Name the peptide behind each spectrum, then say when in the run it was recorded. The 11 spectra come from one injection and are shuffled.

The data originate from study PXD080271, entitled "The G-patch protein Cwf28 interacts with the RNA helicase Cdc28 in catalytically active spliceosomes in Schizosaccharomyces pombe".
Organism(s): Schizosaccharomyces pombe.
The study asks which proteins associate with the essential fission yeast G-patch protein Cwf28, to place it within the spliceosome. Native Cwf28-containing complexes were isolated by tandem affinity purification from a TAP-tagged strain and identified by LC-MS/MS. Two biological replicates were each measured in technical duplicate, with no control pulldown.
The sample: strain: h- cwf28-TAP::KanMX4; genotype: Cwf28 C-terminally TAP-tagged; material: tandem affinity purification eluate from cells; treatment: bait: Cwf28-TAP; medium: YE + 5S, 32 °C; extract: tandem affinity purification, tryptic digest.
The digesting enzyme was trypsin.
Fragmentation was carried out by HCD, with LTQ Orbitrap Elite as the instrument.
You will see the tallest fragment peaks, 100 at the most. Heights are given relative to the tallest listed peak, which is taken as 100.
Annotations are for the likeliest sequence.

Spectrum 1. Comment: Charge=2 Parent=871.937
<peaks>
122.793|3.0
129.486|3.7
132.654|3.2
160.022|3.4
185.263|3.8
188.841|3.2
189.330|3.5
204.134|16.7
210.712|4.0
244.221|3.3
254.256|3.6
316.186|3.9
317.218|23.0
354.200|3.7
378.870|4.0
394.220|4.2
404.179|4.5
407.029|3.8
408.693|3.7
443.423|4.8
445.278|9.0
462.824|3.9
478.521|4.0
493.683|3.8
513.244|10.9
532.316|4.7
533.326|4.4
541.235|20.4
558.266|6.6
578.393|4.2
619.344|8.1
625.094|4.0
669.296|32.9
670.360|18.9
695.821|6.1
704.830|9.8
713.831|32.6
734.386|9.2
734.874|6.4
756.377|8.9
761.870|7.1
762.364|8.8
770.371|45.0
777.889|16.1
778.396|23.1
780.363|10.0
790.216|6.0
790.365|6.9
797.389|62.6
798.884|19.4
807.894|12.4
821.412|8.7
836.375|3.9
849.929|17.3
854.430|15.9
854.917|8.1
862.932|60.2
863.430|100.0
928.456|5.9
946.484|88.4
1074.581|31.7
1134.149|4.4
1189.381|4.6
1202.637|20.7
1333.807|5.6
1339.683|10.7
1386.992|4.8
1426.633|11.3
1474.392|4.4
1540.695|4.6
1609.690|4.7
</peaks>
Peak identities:
204.134: y_2 +GK
317.218: y_3 +I
445.278: y_4 +Q
532.316: y_5 +S
619.344: y_6 +S
946.484: y_9 +PET
1074.581: y_10 +K
1202.637: y_11 +Q
1339.683: y_12 +H
670.360: y_12 2+
734.386: y_13 2+ +Q
777.889: y_14 2+ +S
821.412: y_15 2+ +S
404.179: b_4
541.235: b_5 +H
669.296: b_6 +Q
797.389: b_7 +K
1426.633: b_13
713.831: b_13 2+
770.371: b_14 2+ +I
798.884: b_15 2+ +G
780.363: b_7-NH3
704.830: b_13-H2O 2+
761.870: b_14-NH3 2+
790.365: b_15-NH3 2+
513.244: a_5
862.932: prec-H2O 2+
863.430: prec-NH3 2+
394.220: int HQK
778.396: y_14 2+ iso1
Possible identities:
1. TSSQHQKPETSSQIGK, probability 99%
Elution time: 26.3 minutes

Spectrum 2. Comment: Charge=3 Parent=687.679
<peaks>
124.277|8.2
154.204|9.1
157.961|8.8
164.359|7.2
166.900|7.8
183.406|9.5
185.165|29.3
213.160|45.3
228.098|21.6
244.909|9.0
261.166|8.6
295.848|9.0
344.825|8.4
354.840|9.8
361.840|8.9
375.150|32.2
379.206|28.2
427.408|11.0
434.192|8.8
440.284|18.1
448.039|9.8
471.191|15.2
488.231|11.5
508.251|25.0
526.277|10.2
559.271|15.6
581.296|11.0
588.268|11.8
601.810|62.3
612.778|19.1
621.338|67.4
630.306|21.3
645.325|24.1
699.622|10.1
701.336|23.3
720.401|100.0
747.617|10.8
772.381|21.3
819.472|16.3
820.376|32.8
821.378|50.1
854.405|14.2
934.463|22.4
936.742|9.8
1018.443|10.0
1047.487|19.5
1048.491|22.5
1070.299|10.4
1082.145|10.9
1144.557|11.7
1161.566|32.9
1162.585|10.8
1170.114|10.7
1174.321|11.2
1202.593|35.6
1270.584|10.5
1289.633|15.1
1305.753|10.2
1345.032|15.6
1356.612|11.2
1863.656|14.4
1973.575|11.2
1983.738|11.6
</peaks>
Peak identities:
379.206: y_3 +GFR
508.251: y_4 +E
621.338: y_5 +I
720.401: y_6 +V
819.472: y_7 +V
1202.593: y_11
601.810: y_11 2+
1289.633: y_12 +S
645.325: y_12 2+
375.150: b_4
488.231: b_5 +I
559.271: b_6 +A
630.306: b_7 +A
701.336: b_8 +A
772.381: b_9 +A
228.098: b_3-H2O
185.165: int VI-CO
213.160: int VI
Possible identities:
1. SSAEIAAAASPDGNVVIEGFR, probability 99%
Elution time: 58.8 minutes

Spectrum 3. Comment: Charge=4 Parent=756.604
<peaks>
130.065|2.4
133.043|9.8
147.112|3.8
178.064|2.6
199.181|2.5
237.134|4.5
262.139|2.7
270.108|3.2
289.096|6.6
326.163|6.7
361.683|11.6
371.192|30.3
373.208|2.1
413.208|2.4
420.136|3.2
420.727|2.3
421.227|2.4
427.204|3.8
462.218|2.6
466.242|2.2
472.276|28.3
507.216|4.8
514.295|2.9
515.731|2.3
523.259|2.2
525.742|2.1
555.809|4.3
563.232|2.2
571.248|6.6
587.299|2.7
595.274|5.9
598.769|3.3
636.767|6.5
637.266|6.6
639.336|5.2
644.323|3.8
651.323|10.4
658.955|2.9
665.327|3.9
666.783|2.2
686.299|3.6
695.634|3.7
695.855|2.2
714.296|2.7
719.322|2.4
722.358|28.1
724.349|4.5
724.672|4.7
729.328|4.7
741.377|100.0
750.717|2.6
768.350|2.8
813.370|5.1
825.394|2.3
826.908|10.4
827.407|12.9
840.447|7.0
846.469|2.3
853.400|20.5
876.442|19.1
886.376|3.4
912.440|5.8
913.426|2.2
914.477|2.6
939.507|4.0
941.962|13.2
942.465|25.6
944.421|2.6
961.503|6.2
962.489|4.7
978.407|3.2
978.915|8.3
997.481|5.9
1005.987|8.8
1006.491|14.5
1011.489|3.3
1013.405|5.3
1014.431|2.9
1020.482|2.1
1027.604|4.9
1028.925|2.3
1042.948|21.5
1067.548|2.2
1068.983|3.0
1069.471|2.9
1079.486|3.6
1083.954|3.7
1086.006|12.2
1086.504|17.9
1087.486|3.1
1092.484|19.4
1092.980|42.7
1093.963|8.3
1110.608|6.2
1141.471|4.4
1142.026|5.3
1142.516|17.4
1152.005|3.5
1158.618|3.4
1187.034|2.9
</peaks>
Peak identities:
147.112: y_1 +K
262.139: y_2 +D
472.276: y_4 +PL
587.299: y_5 +D
644.323: y_6 +G
741.377: y_7 +P
371.192: y_7 2+
840.447: y_8 +V
420.727: y_8 2+
939.507: y_9 +V
695.855: y_12 2+ +HWQ
826.908: y_14 2+ +FD
876.442: y_15 2+ +V
941.962: y_16 2+ +M
1005.987: y_17 2+ +Q
1086.006: y_18 2+ +C[+57.0215]
724.349: y_18 3+
1187.034: y_20 2+ +AM
237.134: b_2 +VH
466.242: b_4 +TQ
523.259: b_5 +G
651.323: b_6 +Q
326.163: b_6 2+
722.358: b_7 +A
361.683: b_7 2+
853.400: b_8 +M
427.204: b_8 2+
507.216: b_9 2+ +C[+57.0215]
1141.471: b_10 +Q
571.248: b_10 2+
636.767: b_11 2+ +M
686.299: b_12 2+ +V
978.915: b_16 2+
1042.948: b_17 2+ +Q
695.634: b_17 3+
1092.484: b_18 2+ +V
1142.026: b_19 2+ +V
997.481: y_17-NH3 2+
1142.516: y_19-H2O 2+
1083.954: b_18-NH3 2+
270.108: int PGD
289.096: int C[+57.0215]Q
420.136: int MC[+57.0215]Q
595.274: int PGDPLD
133.043: imm C(cam)
421.227: y_8 2+ iso1
637.266: b_11 2+ iso1
827.407: y_14 2+ iso1
942.465: y_16 2+ iso1
1006.491: y_17 2+ iso1
1086.504: y_18 2+ iso1
1092.980: b_18 2+ iso1
Possible identities:
1. VHTQGQAMC[+57.0215]QMVFDHWQVVPGDPLDK, probability 99%
Elution time: 59.8 minutes

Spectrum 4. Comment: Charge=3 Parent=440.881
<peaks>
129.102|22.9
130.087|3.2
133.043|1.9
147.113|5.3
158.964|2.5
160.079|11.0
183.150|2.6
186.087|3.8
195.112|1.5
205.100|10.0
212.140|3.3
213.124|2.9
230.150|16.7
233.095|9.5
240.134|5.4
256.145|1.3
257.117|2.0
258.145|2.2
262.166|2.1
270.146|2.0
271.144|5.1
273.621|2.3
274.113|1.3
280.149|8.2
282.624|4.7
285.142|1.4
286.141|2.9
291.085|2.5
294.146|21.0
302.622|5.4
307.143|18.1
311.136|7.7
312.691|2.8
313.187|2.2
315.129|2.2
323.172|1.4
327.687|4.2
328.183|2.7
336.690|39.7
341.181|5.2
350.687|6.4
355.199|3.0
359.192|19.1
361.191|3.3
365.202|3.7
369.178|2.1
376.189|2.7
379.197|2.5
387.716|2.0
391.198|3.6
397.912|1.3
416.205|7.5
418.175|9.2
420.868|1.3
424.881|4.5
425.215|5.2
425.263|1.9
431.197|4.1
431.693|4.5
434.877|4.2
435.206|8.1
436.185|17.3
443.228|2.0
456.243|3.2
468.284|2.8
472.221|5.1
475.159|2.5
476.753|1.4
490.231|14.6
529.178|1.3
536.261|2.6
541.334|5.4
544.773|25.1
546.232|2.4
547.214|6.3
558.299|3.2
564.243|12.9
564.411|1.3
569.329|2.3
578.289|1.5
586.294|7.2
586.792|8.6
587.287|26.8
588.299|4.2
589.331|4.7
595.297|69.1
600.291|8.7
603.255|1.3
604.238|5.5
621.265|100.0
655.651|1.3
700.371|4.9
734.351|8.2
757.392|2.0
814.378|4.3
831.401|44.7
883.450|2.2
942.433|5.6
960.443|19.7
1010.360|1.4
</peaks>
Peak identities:
147.113: y_1 +K
307.143: y_2 +C[+57.0215]
436.185: y_3 +E
564.243: y_4 +Q
282.624: y_4 2+
621.265: y_5 +G
311.136: y_5 2+
734.351: y_6 +L
831.401: y_7 +P
416.205: y_7 2+
960.443: y_8 +E
544.773: y_9 2+ +K
595.297: y_10 2+ +T
233.095: b_2 +MT
361.191: b_3 +K
490.231: b_4 +E
587.287: b_5 +P
294.146: b_5 2+
700.371: b_6 +L
350.687: b_6 2+
757.392: b_7 +G
379.197: b_7 2+
443.228: b_8 2+ +Q
129.102: y_1-H2O
130.087: y_1-NH3
418.175: y_3-H2O
546.232: y_4-H2O
547.214: y_4-NH3
273.621: y_4-H2O 2+
274.113: y_4-NH3 2+
603.255: y_5-H2O
604.238: y_5-NH3
302.622: y_5-NH3 2+
814.378: y_7-NH3
942.433: y_8-H2O
536.261: y_9-NH3 2+
586.294: y_10-H2O 2+
472.221: b_4-H2O
285.142: b_5-H2O 2+
205.100: a_2
434.877: prec-H2O 3+
435.206: prec-NH3 3+
186.087: int GQ
212.140: int TK-H2O
230.150: int TK
240.134: int KE-H2O
258.145: int KE
315.129: int GQE
341.181: int TKE-H2O
355.199: int KEP
359.192: int TKE
456.243: int TKEP
468.284: int KEPL
475.159: int GQEC[+57.0215]
133.043: imm C(cam)
586.792: y_10-H2O 2+ iso1
Possible identities:
1. MTKEPLGQEC[+57.0215]K, probability 99%
Elution time: 31.2 minutes

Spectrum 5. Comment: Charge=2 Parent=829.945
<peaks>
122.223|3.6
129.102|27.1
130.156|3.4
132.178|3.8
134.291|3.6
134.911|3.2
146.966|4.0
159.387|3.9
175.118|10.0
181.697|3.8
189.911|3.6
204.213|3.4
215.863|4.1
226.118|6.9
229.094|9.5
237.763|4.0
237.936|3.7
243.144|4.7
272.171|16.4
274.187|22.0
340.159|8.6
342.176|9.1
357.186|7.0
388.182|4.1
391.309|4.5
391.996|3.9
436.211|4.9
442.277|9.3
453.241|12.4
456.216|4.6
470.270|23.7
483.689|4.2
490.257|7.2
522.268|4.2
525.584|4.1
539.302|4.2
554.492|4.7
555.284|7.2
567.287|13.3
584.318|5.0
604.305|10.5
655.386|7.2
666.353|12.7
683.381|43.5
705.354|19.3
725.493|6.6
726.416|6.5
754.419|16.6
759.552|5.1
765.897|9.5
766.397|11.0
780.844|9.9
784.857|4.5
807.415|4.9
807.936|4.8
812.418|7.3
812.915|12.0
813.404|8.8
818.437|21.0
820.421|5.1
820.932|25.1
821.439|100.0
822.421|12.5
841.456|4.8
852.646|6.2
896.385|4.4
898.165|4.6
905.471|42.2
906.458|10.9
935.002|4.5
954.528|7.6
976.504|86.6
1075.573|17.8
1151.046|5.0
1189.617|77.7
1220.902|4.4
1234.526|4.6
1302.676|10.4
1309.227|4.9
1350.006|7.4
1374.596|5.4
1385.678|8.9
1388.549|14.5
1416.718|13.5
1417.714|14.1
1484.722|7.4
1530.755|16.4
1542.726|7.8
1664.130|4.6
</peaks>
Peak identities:
175.118: y_1 +R
274.187: y_2 +V
490.257: y_4 +SE
604.305: y_5 +N
705.354: y_6 +T
818.437: y_7 +L
905.471: y_8 +S
453.241: y_8 2+
976.504: y_9 +A
1075.573: y_10 +V
1189.617: y_11 +N
1302.676: y_12 +I
1416.718: y_13 +N
765.897: y_14 2+ +N
243.144: b_2 +KN
357.186: b_3 +N
470.270: b_4 +I
584.318: b_5 +N
683.381: b_6 +V
754.419: b_7 +A
841.456: b_8 +S
954.528: b_9 +L
1385.678: b_13
226.118: b_2-NH3
340.159: b_3-NH3
567.287: b_5-NH3
666.353: b_6-NH3
442.277: a_4
655.386: a_6
820.932: prec-H2O 2+
821.439: prec-NH3 2+
229.094: int NN
342.176: int NNI
456.216: int NNIN
766.397: y_14 2+ iso1
1417.714: y_13 iso1
Possible identities:
1. KNNINVASLTNSEVR, probability 99%
Elution time: 43.4 minutes

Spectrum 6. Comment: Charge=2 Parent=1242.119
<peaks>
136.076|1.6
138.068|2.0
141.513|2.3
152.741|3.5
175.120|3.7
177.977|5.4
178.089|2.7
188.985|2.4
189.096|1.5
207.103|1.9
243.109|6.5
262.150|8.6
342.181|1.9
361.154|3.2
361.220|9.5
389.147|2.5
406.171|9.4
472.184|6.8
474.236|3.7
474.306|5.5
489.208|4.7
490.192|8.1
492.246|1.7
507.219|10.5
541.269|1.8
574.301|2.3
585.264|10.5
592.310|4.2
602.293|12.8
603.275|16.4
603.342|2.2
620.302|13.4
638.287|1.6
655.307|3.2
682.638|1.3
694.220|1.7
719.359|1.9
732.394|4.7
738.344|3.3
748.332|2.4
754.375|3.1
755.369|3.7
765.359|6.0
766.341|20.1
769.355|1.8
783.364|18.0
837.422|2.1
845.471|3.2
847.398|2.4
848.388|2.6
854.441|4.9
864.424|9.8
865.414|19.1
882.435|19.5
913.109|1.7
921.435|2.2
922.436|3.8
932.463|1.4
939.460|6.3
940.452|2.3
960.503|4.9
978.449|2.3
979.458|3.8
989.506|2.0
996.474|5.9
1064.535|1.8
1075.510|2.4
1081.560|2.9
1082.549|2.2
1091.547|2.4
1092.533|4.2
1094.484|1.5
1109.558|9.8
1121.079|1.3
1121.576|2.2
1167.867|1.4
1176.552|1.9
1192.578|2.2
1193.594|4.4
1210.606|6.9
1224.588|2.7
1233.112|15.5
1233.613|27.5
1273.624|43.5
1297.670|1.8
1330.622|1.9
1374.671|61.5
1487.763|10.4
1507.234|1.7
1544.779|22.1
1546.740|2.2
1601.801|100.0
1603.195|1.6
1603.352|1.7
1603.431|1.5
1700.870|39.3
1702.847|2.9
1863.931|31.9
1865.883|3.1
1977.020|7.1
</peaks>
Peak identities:
175.120: y_1 +R
262.150: y_2 +S
361.220: y_3 +V
474.306: y_4 +I
603.342: y_5 +E
732.394: y_6 +E
845.471: y_7 +I
960.503: y_8 +D
1075.510: y_9 +D
1273.624: y_11 +PT
1374.671: y_12 +T
1487.763: y_13 +I
1544.779: y_14 +G
1601.801: y_15 +G
1700.870: y_16 +V
1863.931: y_17 +Y
932.463: y_17 2+
1977.020: y_18 +L
1121.079: y_20 2+ +YT
243.109: b_2 +QN
406.171: b_3 +Y
507.219: b_4 +T
620.302: b_5 +L
783.364: b_6 +Y
882.435: b_7 +V
939.460: b_8 +G
996.474: b_9 +G
1109.558: b_10 +I
1210.606: b_11 +T
389.147: b_3-NH3
489.208: b_4-H2O
490.192: b_4-NH3
602.293: b_5-H2O
603.275: b_5-NH3
765.359: b_6-H2O
766.341: b_6-NH3
864.424: b_7-H2O
865.414: b_7-NH3
921.435: b_8-H2O
922.436: b_8-NH3
979.458: b_9-NH3
1091.547: b_10-H2O
1092.533: b_10-NH3
1193.594: b_11-NH3
592.310: a_5
755.369: a_6
854.441: a_7
1081.560: a_10
1233.112: prec-H2O 2+
1233.613: prec-NH3 2+
492.246: int NYTL
541.269: int YTLY
136.076: imm Y
1121.576: y_20 2+ iso1
Possible identities:
1. QNYTLYVGGITPTDDIEEIVSR, probability 99%
Elution time: 69.2 minutes

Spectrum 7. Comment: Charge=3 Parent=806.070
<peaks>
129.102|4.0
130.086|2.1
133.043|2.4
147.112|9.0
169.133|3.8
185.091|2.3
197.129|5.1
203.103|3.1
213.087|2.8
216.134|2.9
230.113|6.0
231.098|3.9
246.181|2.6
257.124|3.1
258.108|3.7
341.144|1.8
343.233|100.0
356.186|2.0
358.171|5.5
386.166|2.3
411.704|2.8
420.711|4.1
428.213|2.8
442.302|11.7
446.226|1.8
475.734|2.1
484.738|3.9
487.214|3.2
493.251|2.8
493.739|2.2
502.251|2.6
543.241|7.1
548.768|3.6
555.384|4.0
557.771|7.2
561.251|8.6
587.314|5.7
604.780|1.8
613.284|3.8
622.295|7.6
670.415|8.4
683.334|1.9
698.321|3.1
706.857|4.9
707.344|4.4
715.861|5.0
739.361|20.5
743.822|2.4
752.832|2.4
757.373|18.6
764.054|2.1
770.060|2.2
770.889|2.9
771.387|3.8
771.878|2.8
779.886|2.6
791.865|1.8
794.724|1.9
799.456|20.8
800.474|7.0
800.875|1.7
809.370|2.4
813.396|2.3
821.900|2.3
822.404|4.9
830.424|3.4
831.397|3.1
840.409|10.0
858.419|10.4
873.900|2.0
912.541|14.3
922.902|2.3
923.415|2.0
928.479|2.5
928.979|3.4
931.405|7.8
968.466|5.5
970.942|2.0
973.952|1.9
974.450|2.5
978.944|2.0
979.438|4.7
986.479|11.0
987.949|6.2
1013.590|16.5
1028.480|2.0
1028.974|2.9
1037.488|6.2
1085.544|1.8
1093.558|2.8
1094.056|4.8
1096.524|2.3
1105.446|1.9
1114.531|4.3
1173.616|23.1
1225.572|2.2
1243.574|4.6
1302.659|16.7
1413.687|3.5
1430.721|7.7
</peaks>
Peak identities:
147.112: y_1 +K
246.181: y_2 +V
343.233: y_3 +P
442.302: y_4 +V
555.384: y_5 +L
670.415: y_6 +D
799.456: y_7 +E
912.541: y_8 +L
1013.590: y_9 +T
1173.616: y_10 +C[+57.0215]
587.314: y_10 2+
1302.659: y_11 +E
1430.721: y_12 +Q
715.861: y_12 2+
779.886: y_13 2+ +Q
830.424: y_14 2+ +T
928.479: y_16 2+ +PV
1093.558: y_19 2+ +SKD
231.098: b_2 +ET
446.226: b_4 +SK
561.251: b_5 +D
757.373: b_7 +PV
858.419: b_8 +T
986.479: b_9 +Q
493.739: b_9 2+
1114.531: b_10 +Q
557.771: b_10 2+
1243.574: b_11 +E
622.295: b_11 2+
752.832: b_13 2+ +C[+57.0215]T
809.370: b_14 2+ +L
873.900: b_15 2+ +E
931.405: b_16 2+ +D
987.949: b_17 2+ +L
1037.488: b_18 2+ +V
129.102: y_1-H2O
130.086: y_1-NH3
1413.687: y_12-NH3
706.857: y_12-H2O 2+
707.344: y_12-NH3 2+
770.889: y_13-H2O 2+
771.387: y_13-NH3 2+
821.900: y_14-NH3 2+
213.087: b_2-H2O
428.213: b_4-H2O
543.241: b_5-H2O
739.361: b_7-H2O
840.409: b_8-H2O
420.711: b_8-H2O 2+
968.466: b_9-H2O
484.738: b_9-H2O 2+
1096.524: b_10-H2O
548.768: b_10-H2O 2+
1225.572: b_11-H2O
613.284: b_11-H2O 2+
743.822: b_13-H2O 2+
800.875: b_14-NH3 2+
922.902: b_16-NH3 2+
978.944: b_17-H2O 2+
979.438: b_17-NH3 2+
1028.480: b_18-H2O 2+
1028.974: b_18-NH3 2+
203.103: a_2
169.133: int PV-CO
197.129: int PV
216.134: int SK
230.113: int TQ
257.124: int QQ
258.108: int QE
358.171: int TQQ
386.166: int QQE
487.214: int TQQE
683.334: int PVTQQE
133.043: imm C(cam)
928.979: y_16 2+ iso1
1094.056: y_19 2+ iso1
Possible identities:
1. ETSKDPVTQQEC[+57.0215]TLEDLVPVK, probability 99%
Elution time: 58.1 minutes

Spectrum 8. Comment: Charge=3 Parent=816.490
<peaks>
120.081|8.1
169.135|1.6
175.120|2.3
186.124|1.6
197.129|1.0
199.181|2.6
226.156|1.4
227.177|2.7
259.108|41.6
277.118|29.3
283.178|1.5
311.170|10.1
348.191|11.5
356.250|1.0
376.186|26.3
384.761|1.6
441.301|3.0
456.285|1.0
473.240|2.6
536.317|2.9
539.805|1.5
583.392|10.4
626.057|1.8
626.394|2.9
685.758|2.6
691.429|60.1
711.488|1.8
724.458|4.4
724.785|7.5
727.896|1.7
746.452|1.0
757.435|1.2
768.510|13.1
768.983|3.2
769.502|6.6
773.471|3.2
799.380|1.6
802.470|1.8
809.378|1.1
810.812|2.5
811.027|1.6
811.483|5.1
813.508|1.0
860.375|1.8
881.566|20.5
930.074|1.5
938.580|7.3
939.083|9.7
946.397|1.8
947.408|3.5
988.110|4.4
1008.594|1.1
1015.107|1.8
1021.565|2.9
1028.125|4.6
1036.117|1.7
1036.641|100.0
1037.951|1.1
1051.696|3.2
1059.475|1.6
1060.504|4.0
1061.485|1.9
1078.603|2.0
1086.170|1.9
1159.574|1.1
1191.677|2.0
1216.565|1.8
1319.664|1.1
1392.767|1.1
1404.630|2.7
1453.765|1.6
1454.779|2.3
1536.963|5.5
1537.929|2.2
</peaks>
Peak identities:
175.120: y_1 +R
583.392: y_5
711.488: y_6 +K
356.250: y_6 2+
768.510: y_7 +G
384.761: y_7 2+
441.301: y_8 2+ +I
1051.696: y_10 +GL
1536.963: y_14
768.983: y_14 2+
881.566: y_16 2+ +PK
938.580: y_17 2+ +N
988.110: y_18 2+ +V
1036.641: y_19 2+ +P
691.429: y_19 3+
1086.170: y_20 2+ +V
773.471: y_21 3+ +F
277.118: b_2 +[+42.0106]-SF
376.186: b_3 +V
473.240: b_4 +P
930.074: y_17-NH3 2+
1028.125: y_19-NH3 2+
259.108: b_2-H2O
348.191: a_3
810.812: prec-NH3 3+
169.135: int VP-CO
186.124: int GK
197.129: int VP
199.181: int LI-CO
226.156: int PK
227.177: int LI
283.178: int GKP
311.170: int PVN
536.317: int PVNPK
120.081: imm F
939.083: y_17 2+ iso1
Possible identities:
1. [+42.0106]-SFVPVNPKPFLQGLIGKPVLVR, probability 99%
Elution time: 70.5 minutes

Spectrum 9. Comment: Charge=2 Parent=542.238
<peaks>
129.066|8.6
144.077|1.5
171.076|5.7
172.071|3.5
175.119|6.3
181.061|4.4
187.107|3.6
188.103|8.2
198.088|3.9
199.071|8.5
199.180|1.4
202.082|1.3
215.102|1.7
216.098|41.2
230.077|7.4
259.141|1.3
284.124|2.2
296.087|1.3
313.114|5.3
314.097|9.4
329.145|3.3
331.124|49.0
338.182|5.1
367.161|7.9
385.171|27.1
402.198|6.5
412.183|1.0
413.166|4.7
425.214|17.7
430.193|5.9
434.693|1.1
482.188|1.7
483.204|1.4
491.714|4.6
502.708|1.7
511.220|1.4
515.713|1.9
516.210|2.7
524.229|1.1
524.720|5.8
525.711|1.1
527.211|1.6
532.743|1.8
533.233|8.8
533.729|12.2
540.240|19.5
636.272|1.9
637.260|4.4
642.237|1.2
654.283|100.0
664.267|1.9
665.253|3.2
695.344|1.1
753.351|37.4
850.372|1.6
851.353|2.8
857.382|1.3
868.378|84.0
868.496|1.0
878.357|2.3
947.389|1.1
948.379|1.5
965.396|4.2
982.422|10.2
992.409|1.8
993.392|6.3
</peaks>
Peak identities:
175.119: y_1 +R
338.182: y_2 +Y
425.214: y_3 +S
540.240: y_4 +D
654.283: y_5 +N
753.351: y_6 +V
868.378: y_7 +D
434.693: y_7 2+
982.422: y_8 +N
491.714: y_8 2+
216.098: b_2 +TN
331.124: b_3 +D
430.193: b_4 +V
636.272: y_5-H2O
637.260: y_5-NH3
850.372: y_7-H2O
851.353: y_7-NH3
965.396: y_8-NH3
483.204: y_8-NH3 2+
198.088: b_2-H2O
199.071: b_2-NH3
313.114: b_3-H2O
314.097: b_3-NH3
412.183: b_4-H2O
413.166: b_4-NH3
527.211: b_5-NH3
642.237: b_6-NH3
188.103: a_2
402.198: a_4
533.233: prec-H2O 2+
533.729: prec-NH3 2+
187.107: int DV-CO
202.082: int ND-CO
215.102: int DV
230.077: int ND
329.145: int NDV
Possible identities:
1. TNDVNDSYR, probability 99%
Elution time: 31.9 minutes

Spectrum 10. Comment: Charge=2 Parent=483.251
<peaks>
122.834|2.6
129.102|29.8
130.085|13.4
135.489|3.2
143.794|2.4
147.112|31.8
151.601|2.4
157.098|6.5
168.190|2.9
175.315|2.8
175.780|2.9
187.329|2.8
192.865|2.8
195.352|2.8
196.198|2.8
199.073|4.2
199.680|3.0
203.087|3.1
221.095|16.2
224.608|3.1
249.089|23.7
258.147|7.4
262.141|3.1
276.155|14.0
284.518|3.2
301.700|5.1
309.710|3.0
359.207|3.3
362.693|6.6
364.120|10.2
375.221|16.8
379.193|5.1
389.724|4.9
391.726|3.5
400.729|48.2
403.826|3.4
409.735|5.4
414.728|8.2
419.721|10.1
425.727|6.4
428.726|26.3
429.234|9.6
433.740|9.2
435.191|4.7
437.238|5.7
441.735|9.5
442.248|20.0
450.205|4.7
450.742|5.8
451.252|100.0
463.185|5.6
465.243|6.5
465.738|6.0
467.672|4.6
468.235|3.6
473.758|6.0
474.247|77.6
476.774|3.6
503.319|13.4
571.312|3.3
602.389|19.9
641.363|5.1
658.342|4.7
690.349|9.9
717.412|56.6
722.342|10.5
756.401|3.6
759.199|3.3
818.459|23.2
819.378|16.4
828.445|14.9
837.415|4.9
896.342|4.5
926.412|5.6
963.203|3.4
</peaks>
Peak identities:
147.112: y_1 +K
276.155: y_2 +E
375.221: y_3 +V
503.319: y_4 +K
602.389: y_5 +V
301.700: y_5 2+
717.412: y_6 +D
359.207: y_6 2+
818.459: y_7 +T
409.735: y_7 2+
249.089: b_2 +M[+15.9949]T
364.120: b_3 +D
463.185: b_4 +V
690.349: b_6 +KV
129.102: y_1-H2O
130.085: y_1-NH3
258.147: y_2-H2O
400.729: y_7-H2O 2+
221.095: a_2
435.191: a_4
451.252: prec-CH4SO 2+
474.247: prec-H2O 2+
Possible identities:
1. M[+15.9949]TDVKVEK, probability 99%
Elution time: 30.1 minutes

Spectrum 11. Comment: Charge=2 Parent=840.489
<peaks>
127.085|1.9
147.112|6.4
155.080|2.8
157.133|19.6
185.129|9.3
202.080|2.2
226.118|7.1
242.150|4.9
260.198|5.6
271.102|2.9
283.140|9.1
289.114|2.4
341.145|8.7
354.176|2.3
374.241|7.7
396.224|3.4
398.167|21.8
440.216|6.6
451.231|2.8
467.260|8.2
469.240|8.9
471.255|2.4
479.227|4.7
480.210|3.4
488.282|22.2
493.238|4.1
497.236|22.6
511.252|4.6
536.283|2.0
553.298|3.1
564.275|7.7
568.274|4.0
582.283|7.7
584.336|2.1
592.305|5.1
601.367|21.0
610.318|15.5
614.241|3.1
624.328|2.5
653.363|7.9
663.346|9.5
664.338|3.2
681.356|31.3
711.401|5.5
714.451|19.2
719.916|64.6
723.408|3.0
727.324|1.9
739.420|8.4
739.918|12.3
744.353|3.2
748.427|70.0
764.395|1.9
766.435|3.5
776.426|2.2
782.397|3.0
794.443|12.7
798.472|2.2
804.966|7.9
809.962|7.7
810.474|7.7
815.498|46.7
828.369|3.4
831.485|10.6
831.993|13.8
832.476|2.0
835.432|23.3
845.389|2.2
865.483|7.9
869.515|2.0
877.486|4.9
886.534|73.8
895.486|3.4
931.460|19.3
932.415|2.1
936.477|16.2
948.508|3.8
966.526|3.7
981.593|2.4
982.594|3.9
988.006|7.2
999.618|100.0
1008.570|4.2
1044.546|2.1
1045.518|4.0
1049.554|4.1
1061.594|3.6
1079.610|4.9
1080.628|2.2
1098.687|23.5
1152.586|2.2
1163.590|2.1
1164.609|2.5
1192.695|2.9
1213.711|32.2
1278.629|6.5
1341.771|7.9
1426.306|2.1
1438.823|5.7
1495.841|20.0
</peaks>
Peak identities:
147.112: y_1 +K
260.198: y_2 +L
374.241: y_3 +N
488.282: y_4 +N
601.367: y_5 +L
714.451: y_6 +L
815.498: y_7 +T
886.534: y_8 +A
999.618: y_9 +L
1098.687: y_10 +V
1213.711: y_11 +D
1341.771: y_12 +Q
1438.823: y_13 +P
719.916: y_13 2+
1495.841: y_14 +G
748.427: y_14 2+
804.966: y_15 2+ +I
185.129: b_2 +AI
242.150: b_3 +G
467.260: b_5 +PQ
582.283: b_6 +D
681.356: b_7 +V
794.443: b_8 +L
865.483: b_9 +A
966.526: b_10 +T
1079.610: b_11 +L
1192.695: b_12 +L
471.255: y_4-NH3
584.336: y_5-NH3
798.472: y_7-NH3
869.515: y_8-NH3
982.594: y_9-NH3
711.401: y_13-NH3 2+
739.420: y_14-H2O 2+
739.918: y_14-NH3 2+
564.275: b_6-H2O
663.346: b_7-H2O
776.426: b_8-H2O
948.508: b_10-H2O
1061.594: b_11-H2O
157.133: a_2
653.363: a_7
831.485: prec-H2O 2+
127.085: int GP-CO
155.080: int GP
226.118: int PQ
283.140: int GPQ
341.145: int PQD
396.224: int IGPQ
398.167: int GPQD
440.216: int PQDV
553.298: int PQDVL
831.993: prec-H2O 2+ iso1
Possible identities:
1. AIGPQDVLATLLNNLK, probability 99%
Elution time: 83.0 minutes